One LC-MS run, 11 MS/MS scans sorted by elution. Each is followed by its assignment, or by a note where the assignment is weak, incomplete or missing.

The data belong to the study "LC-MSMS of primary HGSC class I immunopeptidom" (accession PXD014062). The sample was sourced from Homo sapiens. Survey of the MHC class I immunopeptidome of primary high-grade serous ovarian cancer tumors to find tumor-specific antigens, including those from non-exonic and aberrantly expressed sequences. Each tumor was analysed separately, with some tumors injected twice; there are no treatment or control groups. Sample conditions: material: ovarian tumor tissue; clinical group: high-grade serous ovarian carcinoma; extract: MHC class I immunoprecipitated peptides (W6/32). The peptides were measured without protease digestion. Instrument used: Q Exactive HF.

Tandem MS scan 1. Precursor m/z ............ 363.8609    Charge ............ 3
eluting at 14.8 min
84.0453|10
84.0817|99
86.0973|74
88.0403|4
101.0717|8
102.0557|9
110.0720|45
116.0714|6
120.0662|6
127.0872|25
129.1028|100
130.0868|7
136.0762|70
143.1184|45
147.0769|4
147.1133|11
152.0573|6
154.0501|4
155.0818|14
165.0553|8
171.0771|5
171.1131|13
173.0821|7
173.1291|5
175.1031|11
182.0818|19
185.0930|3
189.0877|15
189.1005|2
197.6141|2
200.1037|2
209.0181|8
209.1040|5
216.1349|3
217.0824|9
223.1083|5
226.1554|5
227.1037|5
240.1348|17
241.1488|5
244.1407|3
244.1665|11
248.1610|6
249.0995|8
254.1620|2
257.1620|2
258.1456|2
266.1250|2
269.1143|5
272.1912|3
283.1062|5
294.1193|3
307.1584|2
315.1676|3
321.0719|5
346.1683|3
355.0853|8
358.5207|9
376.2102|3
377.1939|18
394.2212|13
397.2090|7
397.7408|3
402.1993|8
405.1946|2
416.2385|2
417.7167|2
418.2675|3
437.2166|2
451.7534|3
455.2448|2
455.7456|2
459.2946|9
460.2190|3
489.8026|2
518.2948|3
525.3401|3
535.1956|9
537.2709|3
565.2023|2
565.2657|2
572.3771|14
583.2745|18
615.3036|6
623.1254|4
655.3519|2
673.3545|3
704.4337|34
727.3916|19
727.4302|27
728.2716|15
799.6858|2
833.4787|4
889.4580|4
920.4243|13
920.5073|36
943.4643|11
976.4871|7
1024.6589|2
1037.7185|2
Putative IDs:
  KQHIGEKSY 0.99
Formula: C48H76N14O15
Mass error: -0.5 ppm
Protein: Zinc finger protein 776 (ZNF776, Q68DI1)
Location: 134-142
Neutral mass: 1088.561 Da
Fragment matches: 84.05 -> immonium E-H2O | 84.08 -> immonium K-NH3 | 86.10 -> immonium L/I | 101.07 -> immonium Q | 102.06 -> immonium E | 110.07 -> immonium H | 136.08 -> immonium Y | 182.08 -> y1+ | 189.10 -> b3-NH3++ | 197.61 -> b3++ | 240.13 -> b2-NH3+ | 257.16 -> b2+ | 269.11 -> y2+ | 315.17 -> GEK internal | 376.21 -> b3-H2O+ | 377.19 -> b3-NH3+ | 394.22 -> b3+ | 397.21 -> y3+ | 402.20 -> GEKS internal | 437.22 -> HIGE internal | 565.27 -> y5-H2O+ | 583.27 -> y5+ | 943.46 -> y8-H2O+
Probably co-isolated: AVSEGTKAVTK (3+), giving 147.11 -> y1+ | 171.11 -> b2+ | 248.16 -> y2+ | 258.15 -> b3+ | 418.27 -> y4+ | 673.35 -> b7+ | 704.43 -> y7+ | 833.48 -> y8+ | 920.51 -> y9+

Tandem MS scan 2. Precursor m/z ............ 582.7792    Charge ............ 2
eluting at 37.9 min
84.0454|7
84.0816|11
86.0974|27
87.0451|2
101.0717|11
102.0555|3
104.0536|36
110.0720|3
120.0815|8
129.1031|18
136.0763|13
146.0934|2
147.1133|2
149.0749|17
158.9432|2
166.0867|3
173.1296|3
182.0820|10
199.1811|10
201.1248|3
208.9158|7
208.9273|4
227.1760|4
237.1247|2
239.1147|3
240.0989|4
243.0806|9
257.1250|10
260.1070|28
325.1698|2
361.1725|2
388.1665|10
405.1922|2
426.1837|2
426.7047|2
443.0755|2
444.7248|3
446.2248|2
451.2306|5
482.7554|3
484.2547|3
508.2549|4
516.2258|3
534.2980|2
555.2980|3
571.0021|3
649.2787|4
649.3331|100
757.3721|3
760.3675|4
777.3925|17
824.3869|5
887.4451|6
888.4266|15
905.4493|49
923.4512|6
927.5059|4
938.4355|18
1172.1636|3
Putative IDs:
  MQQQPTREF 0.99
Formula: C49H77N15O16S
Mass error: +3.9 ppm
Protein: ATP-binding cassette sub-family F member 3 (ABCF3, Q9NUQ8)
Location: 320-328
Neutral mass: 1163.544 Da
Fragment matches: 84.05 -> immonium E-H2O | 101.07 -> immonium Q | 102.06 -> immonium E | 104.05 -> immonium M | 120.08 -> immonium F | 166.09 -> y1+ | 243.08 -> b2-NH3+ | 257.13 -> QQ internal | 260.11 -> b2+ | 325.17 -> y5++ | 388.17 -> b3+ | 451.23 -> y3+ | 484.25 -> PTRE internal | 508.25 -> y8-H2O++ | 516.23 -> b4+ | 649.33 -> y5+ | 760.37 -> y6-NH3+ | 777.39 -> y6+ | 887.45 -> y7-H2O+ | 888.43 -> y7-NH3+ | 905.45 -> y7+

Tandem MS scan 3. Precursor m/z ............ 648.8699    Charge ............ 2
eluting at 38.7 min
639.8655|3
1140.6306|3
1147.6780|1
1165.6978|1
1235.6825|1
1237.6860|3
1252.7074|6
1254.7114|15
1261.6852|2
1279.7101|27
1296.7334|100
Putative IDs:
  RPRPGTGLGRVM 0.60
Neutral mass: 1295.725 Da
Fragment matches: 639.87 -> parent-H2O++ | 1140.63 -> y11+ | 1147.68 -> b11+ | 1296.73 -> parent+

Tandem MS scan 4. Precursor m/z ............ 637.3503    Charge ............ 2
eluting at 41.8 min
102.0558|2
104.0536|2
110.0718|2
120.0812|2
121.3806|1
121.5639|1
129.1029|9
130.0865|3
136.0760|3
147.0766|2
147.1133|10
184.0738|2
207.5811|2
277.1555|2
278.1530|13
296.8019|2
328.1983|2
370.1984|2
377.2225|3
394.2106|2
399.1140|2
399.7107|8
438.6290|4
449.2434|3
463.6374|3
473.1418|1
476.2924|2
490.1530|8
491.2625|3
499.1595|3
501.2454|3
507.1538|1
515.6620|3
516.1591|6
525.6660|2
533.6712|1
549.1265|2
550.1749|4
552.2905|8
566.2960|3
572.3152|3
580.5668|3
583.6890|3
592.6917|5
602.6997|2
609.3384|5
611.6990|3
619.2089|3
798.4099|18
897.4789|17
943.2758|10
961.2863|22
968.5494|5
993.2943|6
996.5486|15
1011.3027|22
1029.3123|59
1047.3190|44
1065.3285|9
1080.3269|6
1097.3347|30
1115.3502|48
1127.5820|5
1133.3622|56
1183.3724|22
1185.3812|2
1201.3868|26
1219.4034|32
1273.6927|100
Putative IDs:
  RTISNPEVVMK 0.90
Formula: C54H96N16O17S
Mass error: +0.0 ppm
Protein: Afadin (AFDN, P55196)
Location: 213-223
Neutral mass: 1272.686 Da
Fragment matches: 102.06 -> immonium E | 104.05 -> immonium M | 129.10 -> y1-H2O+ | 130.09 -> y1-NH3+ | 147.11 -> y1+ | 278.15 -> y2+ | 377.22 -> y3+ | 399.71 -> b7++ | 449.24 -> b8++ | 476.29 -> y4+ | 572.32 -> b5+ | 798.41 -> b7+ | 897.48 -> b8+ | 968.55 -> a9+ | 996.55 -> b9+ | 1127.58 -> b10+ | 1273.69 -> parent+

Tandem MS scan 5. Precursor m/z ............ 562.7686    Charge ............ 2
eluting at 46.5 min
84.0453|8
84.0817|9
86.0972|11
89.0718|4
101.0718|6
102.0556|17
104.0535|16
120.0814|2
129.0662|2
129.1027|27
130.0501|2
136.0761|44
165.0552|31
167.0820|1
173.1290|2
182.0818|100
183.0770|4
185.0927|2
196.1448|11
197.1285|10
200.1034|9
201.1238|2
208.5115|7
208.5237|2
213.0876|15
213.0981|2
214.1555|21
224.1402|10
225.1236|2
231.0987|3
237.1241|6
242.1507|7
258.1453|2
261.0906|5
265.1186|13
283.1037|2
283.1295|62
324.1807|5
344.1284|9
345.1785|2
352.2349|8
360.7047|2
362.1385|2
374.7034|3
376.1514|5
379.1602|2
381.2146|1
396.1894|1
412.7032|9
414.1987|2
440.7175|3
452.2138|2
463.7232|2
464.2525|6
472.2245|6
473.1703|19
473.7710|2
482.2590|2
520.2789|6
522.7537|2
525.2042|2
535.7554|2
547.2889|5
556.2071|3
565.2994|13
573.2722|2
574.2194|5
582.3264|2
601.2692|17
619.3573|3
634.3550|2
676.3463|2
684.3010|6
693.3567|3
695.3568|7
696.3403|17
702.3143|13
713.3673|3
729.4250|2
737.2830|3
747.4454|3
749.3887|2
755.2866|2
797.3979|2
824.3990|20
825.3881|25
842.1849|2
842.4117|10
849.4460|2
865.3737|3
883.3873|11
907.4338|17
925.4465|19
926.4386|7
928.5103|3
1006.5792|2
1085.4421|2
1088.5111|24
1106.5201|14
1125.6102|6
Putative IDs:
  QIKPDMETY 0.99
Formula: C49H77N11O17S
Mass error: +0.6 ppm
Protein: Pre-mRNA-splicing factor SYF2 (SYF2, O95926)
Location: 141-149
Neutral mass: 1123.523 Da
Fragment matches: 84.05 -> immonium E-H2O | 84.08 -> immonium K-NH3 | 86.10 -> immonium L/I | 101.07 -> a1+ | 102.06 -> immonium E | 104.05 -> immonium M | 136.08 -> immonium Y | 182.08 -> y1+ | 185.09 -> PD-CO internal | 213.09 -> PD internal | 214.16 -> a2+ | 224.14 -> b2-H2O+ | 225.12 -> b2-NH3+ | 231.10 -> ET internal | 242.15 -> b2+ | 261.09 -> ME internal | 265.12 -> y2-H2O+ | 283.13 -> y2+ | 344.13 -> PDM internal | 352.23 -> b3-H2O+ | 362.14 -> MET internal | 412.70 -> b7-H2O++ | 463.72 -> b8-NH3++ | 472.22 -> KPDM internal | 473.17 -> PDME internal | 525.20 -> y4-H2O+ | 565.30 -> b5-NH3+ | 574.22 -> PDMET internal | 582.33 -> b5+ | 695.36 -> b6-H2O+ | 696.34 -> b6-NH3+ | 713.37 -> b6+ | 737.28 -> y6-H2O+ | 755.29 -> y6+ | 824.40 -> b7-H2O+ | 825.39 -> b7-NH3+ | 842.41 -> b7+ | 865.37 -> y7-H2O+ | 883.39 -> y7+ | 925.45 -> b8-H2O+ | 926.44 -> b8-NH3+

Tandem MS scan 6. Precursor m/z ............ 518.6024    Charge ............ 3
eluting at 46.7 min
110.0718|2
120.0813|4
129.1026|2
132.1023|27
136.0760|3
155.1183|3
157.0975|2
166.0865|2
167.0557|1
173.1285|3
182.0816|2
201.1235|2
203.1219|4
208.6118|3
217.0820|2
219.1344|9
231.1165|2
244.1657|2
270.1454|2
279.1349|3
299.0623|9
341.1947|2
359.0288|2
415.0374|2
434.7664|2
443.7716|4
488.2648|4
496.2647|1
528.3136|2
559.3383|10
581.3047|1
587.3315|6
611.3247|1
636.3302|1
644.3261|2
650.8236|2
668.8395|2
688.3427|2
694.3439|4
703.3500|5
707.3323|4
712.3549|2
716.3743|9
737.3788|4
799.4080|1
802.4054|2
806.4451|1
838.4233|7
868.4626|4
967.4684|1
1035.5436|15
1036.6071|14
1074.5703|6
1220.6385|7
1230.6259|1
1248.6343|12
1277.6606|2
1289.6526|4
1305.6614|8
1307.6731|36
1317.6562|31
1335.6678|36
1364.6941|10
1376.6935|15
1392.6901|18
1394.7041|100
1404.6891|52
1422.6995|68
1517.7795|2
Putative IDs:
  SPRFVETTRSSSSL 0.99
Formula: C65H108N20O24
Mass error: +0.5 ppm
Protein: Mucin-16 (MUC16, Q8WXI7)
Location: 9717-9730
Neutral mass: 1552.785 Da
Fragment matches: 120.08 -> immonium F | 132.10 -> y1+ | 157.10 -> a2+ | 201.12 -> y2-H2O+ | 219.13 -> y2+ | 341.19 -> b3+ | 488.26 -> b4+ | 559.34 -> a5+ | 581.30 -> b10++ | 587.33 -> b5+ | 636.33 -> y6+ | 716.37 -> b6+ | 737.38 -> y7+ | 799.41 -> b7-H2O+ | 838.42 -> y8+ | 967.47 -> y9+ | 1074.57 -> b9+ | 1220.64 -> a11+ | 1230.63 -> b11-H2O+ | 1248.63 -> b11+ | 1307.67 -> a12+ | 1317.66 -> b12-H2O+ | 1335.67 -> b12+ | 1394.70 -> a13+ | 1404.69 -> b13-H2O+ | 1422.70 -> b13+

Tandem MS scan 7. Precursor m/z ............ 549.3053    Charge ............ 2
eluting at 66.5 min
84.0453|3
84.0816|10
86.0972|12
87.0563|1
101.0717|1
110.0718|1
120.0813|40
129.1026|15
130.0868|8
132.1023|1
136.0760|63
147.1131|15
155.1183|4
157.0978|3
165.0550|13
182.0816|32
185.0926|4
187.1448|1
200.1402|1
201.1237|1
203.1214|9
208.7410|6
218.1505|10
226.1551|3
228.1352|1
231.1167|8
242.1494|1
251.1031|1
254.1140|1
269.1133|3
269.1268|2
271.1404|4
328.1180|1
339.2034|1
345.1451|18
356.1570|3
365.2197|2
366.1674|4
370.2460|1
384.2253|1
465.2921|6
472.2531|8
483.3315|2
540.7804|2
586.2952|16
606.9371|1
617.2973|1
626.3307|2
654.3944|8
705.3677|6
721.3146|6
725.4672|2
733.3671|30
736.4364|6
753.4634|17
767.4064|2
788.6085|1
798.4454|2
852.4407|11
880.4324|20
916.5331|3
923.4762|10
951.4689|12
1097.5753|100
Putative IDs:
  KQILNGVYY 0.99
Formula: C52H80N12O14
Mass error: +4.0 ppm
Protein: Death-associated protein kinase 1 (DAPK1, P53355)
Location: 121-129
Neutral mass: 1096.596 Da
Fragment matches: 84.05 -> immonium Q-NH3 | 84.08 -> immonium K-NH3 | 86.10 -> immonium L/I | 87.06 -> immonium N | 101.07 -> immonium Q | 136.08 -> immonium Y | 182.08 -> y1+ | 271.14 -> NGV internal | 345.15 -> y2+ | 370.25 -> b3+ | 384.23 -> LNGV internal | 483.33 -> b4+ | 654.39 -> b6+ | 725.47 -> a7+ | 736.44 -> b7-NH3+ | 753.46 -> b7+ | 916.53 -> b8+
Probably co-isolated: RSLDNFFAK (2+), giving 147.11 -> y1+ | 218.15 -> y2+ | 365.22 -> y3+ | 472.25 -> b4+ | 586.30 -> b5+ | 626.33 -> y5+ | 733.37 -> b6+ | 880.43 -> b7+ | 951.47 -> b8+

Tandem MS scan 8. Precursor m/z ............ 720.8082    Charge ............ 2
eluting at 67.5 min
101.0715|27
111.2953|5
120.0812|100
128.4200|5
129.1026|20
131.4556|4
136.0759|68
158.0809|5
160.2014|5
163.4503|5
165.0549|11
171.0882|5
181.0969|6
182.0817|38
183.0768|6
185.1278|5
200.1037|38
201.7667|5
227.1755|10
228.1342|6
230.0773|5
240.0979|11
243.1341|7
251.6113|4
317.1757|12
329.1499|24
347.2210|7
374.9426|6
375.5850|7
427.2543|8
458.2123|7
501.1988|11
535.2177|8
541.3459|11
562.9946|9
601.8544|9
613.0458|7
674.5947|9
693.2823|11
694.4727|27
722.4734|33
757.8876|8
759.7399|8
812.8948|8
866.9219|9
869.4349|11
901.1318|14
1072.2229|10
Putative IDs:
  AQYSQDYQQFY 0.90
Formula: C66H85N15O22
Mass error: +1.7 ppm
Protein: RNA-binding protein 5 (RBM5, P52756)
Location: 372-382
Neutral mass: 1439.602 Da
Fragment matches: 101.07 -> immonium Q | 120.08 -> immonium F | 136.08 -> immonium Y | 182.08 -> y1+ | 183.08 -> b2-NH3+ | 200.10 -> b2+ | 329.15 -> y2+ | 535.22 -> QDYQ internal | 693.28 -> b6+

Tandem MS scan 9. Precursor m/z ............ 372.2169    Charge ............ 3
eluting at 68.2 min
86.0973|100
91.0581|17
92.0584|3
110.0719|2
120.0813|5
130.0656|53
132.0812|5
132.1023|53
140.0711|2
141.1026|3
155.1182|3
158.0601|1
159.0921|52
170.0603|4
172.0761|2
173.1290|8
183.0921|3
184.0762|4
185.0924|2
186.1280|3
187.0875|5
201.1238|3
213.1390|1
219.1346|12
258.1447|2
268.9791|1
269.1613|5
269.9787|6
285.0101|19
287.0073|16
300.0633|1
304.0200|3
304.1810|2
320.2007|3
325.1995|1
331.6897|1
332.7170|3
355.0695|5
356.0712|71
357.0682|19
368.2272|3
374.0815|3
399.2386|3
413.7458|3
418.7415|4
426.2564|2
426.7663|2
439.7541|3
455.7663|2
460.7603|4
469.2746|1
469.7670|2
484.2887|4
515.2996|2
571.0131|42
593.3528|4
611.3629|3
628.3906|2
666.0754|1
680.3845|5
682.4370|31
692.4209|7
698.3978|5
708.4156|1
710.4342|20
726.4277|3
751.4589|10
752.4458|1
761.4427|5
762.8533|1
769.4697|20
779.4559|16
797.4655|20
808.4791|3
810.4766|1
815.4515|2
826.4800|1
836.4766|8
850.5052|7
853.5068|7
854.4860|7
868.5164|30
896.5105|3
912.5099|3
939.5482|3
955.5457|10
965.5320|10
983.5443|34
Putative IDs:
  APRKGTVWSL 0.99
Formula: C51H83N15O13
Mass error: -0.5 ppm
Protein: General transcription factor 3C polypeptide 2 (GTF3C2, Q8WUA4)
Location: 702-711
Neutral mass: 1113.629 Da
Fragment matches: 86.10 -> immonium L/I | 132.10 -> y1+ | 141.10 -> a2+ | 159.09 -> immonium W | 201.12 -> y2-H2O+ | 219.13 -> y2+ | 258.14 -> GTV internal | 325.20 -> b3+ | 439.75 -> b8-H2O++ | 593.35 -> b6-H2O+ | 611.36 -> b6+ | 682.44 -> a7+ | 692.42 -> b7-H2O+ | 710.43 -> b7+ | 868.52 -> a8+ | 896.51 -> b8+ | 955.55 -> a9+ | 965.53 -> b9-H2O+ | 983.54 -> b9+

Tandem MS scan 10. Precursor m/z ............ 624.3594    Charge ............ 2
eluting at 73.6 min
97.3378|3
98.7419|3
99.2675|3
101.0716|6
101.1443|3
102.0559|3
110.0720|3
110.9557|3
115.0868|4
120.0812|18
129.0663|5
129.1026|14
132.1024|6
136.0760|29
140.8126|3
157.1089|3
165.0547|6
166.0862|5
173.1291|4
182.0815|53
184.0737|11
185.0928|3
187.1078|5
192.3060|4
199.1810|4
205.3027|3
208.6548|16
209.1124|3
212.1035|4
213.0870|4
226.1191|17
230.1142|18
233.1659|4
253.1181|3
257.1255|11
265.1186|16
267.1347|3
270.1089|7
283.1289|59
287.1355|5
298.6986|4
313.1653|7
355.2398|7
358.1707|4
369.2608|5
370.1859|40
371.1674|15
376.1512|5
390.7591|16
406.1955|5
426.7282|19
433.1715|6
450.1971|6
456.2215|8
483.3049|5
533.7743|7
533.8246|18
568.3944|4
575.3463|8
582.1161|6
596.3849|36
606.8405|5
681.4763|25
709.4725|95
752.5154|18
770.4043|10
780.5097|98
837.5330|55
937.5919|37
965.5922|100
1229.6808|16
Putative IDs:
  RVIGGLLAGQTY 0.99
Formula: C56H94N16O16
Mass error: +0.7 ppm
Protein: Collagen alpha-3(VI) chain (COL6A3, P12111)
Location: 3043-3054
Neutral mass: 1246.704 Da
Fragment matches: 101.07 -> immonium Q | 129.07 -> AG internal | 136.08 -> immonium Y | 182.08 -> y1+ | 212.10 -> QT-H2O internal | 230.11 -> QT internal | 257.13 -> AGQ internal | 265.12 -> y2-H2O+ | 283.13 -> y2+ | 287.14 -> GQT internal | 298.70 -> b6++ | 355.24 -> b7++ | 358.17 -> AGQT internal | 369.26 -> b3+ | 390.76 -> b8++ | 450.20 -> y4-H2O+ | 483.30 -> b5+ | 533.82 -> b11++ | 568.39 -> a6+ | 596.38 -> b6+ | 681.48 -> a7+ | 709.47 -> b7+ | 752.52 -> a8+ | 780.51 -> b8+ | 837.53 -> b9+ | 937.59 -> a10+ | 965.59 -> b10+

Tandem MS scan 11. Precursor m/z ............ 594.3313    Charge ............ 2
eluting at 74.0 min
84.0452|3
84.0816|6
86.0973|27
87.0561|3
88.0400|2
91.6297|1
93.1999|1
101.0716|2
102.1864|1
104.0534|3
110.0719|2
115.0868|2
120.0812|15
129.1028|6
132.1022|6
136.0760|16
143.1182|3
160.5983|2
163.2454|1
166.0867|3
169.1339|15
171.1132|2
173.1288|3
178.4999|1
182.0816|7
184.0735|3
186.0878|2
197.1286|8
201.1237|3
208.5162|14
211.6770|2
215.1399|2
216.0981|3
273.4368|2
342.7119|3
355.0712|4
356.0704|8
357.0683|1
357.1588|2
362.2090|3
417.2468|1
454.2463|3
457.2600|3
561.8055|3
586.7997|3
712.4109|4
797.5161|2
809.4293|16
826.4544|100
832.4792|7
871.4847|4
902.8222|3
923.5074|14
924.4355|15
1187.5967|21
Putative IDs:
  SQIRNLNPVF 0.99
Formula: C53H86N16O15
Mass error: +1.8 ppm
Protein: Ubiquitin carboxyl-terminal hydrolase 8 (USP8, P40818)
Location: 760-769
Neutral mass: 1186.648 Da
Fragment matches: 84.05 -> immonium Q-NH3 | 86.10 -> immonium L/I | 87.06 -> immonium N | 101.07 -> immonium Q | 120.08 -> immonium F | 166.09 -> y1+ | 169.13 -> PV-CO internal | 197.13 -> PV internal | 216.10 -> b2+ | 362.21 -> y3+ | 712.41 -> b6+ | 809.43 -> b7-NH3+ | 826.45 -> b7+ | 923.51 -> b8+